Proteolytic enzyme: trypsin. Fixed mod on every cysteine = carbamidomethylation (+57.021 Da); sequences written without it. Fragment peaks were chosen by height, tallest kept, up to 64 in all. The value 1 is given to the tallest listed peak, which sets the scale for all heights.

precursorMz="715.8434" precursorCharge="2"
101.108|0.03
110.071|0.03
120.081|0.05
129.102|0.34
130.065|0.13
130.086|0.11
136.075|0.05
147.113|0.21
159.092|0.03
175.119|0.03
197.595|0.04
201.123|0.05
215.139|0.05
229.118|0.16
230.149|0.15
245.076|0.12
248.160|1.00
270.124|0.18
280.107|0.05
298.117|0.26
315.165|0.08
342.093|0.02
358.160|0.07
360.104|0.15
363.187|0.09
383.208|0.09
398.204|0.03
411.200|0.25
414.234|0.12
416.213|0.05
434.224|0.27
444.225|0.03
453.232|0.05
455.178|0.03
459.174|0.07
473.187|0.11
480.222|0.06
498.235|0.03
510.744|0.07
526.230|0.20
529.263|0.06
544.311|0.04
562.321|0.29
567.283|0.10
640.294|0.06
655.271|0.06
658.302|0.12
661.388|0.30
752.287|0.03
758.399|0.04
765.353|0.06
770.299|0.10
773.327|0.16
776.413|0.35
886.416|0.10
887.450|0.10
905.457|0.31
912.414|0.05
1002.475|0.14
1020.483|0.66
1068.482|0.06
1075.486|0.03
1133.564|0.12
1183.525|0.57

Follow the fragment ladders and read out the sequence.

Converting the precursor at m/z 715.8434 (2+) to neutral mass gives 1429.672 Da.

y ladder, read from the C-terminal end, beginning with water plus a proton (19.018):
y1 147.113: +128.095 = K
y2 248.160: +101.047 = T
y3 363.187: +115.027 = D
y4 434.224: +71.037 = A
y5 562.321: +128.097 = K
y6 661.388: +99.067 = V
y7 776.413: +115.025 = D
y8 905.457: +129.044 = E
y9 1020.483: +115.026 = D
y10 1133.564: +113.081 = L/I
The gap from the last y ion to the whole peptide (MH+) is 297.12, which corresponds to a gap, not read here

From a start of one proton (1.007), the b ions read from the N-terminal end:
b? 298.117: +297.110 = a gap, not read here
b? 411.200: +113.083 = L/I
b? 526.230: +115.030 = D
b? 655.271: +129.041 = E
b? 770.299: +115.028 = D
b? 1183.525: +413.226 = a gap, not read here
Delta mass, final b ion to full peptide (MH+ minus water): 229.14 = a gap that fits K + T (order open)

The steps fix [gap 297.110]LDEDVKADTK, where a mass stands for residues that they leave open. Mass does not tell L from I, so L stands for either.

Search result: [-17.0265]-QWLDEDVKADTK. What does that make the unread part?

297.110: [-17.0265]-QW, 297.111 by calculation
Whole peptide: calculated 1429.673 Da, measured 1429.672.

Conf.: 0.99
Peak identities:
147.113 → y1
248.160 → y2
363.187 → y3
434.224 → y4
562.321 → y5
661.388 → y6
776.413 → y7
905.457 → y8
453.232 → y8 2+
1020.483 → y9
510.744 → y9 2+
1133.564 → y10
567.283 → y10 2+
298.117 → b2
411.200 → b3
526.230 → b4
655.271 → b5
770.299 → b6
1183.525 → b10
129.102 → y1-H2O
130.086 → y1-NH3
230.149 → y2-H2O
416.213 → y4-H2O
544.311 → y5-H2O
758.399 → y7-H2O
887.450 → y8-H2O
444.225 → y8-H2O 2+
1002.475 → y9-H2O
280.107 → b2-H2O
752.287 → b6-H2O
270.124 → a2
383.208 → a3
498.235 → a4
201.123 → internal-LD-CO
229.118 → internal-LD
245.076 → internal-DE
315.165 → internal-KAD
342.093 → internal-DED-H2O
358.160 → internal-LDE
360.104 → internal-DED
414.234 → internal-DVKA
459.174 → internal-DEDV
473.187 → internal-LDED
101.108 → Imm-K
159.092 → Imm-W